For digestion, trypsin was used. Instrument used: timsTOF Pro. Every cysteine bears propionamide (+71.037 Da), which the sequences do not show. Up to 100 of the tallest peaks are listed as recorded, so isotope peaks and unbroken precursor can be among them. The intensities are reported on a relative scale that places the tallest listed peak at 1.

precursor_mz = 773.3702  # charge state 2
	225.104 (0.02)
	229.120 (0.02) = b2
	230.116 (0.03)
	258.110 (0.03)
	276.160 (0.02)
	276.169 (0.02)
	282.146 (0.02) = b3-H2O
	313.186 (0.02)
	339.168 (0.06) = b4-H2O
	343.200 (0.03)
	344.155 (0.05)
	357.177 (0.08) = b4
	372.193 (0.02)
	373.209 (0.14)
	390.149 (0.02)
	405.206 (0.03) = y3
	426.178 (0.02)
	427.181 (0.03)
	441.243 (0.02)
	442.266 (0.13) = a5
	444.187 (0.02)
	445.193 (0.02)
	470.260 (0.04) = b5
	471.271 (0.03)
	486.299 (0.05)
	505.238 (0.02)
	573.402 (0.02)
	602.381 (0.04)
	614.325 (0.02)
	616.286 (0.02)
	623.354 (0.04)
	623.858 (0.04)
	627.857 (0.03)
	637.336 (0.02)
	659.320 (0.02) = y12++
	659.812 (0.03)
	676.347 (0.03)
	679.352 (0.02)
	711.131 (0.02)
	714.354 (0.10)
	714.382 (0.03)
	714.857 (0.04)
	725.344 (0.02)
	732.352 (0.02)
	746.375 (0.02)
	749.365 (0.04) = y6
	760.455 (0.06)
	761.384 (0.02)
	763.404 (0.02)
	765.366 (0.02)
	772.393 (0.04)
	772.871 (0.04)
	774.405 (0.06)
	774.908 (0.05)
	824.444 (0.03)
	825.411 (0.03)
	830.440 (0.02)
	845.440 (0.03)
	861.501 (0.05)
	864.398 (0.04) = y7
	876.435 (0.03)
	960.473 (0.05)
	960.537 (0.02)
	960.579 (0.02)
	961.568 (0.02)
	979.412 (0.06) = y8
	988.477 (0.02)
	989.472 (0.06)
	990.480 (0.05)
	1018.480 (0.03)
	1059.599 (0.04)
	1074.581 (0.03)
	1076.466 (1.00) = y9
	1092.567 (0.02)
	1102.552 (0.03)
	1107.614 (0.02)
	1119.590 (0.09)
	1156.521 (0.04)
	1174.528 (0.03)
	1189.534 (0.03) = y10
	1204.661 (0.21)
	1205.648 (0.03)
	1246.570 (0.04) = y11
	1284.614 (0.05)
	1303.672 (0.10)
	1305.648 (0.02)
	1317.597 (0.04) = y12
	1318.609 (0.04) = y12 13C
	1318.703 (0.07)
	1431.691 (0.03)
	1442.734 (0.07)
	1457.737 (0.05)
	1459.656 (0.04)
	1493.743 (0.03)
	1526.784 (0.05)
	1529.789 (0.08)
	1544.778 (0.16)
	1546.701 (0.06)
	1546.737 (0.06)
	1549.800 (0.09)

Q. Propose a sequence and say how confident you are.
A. {"EVAGLPDDCAVTER": 0.99}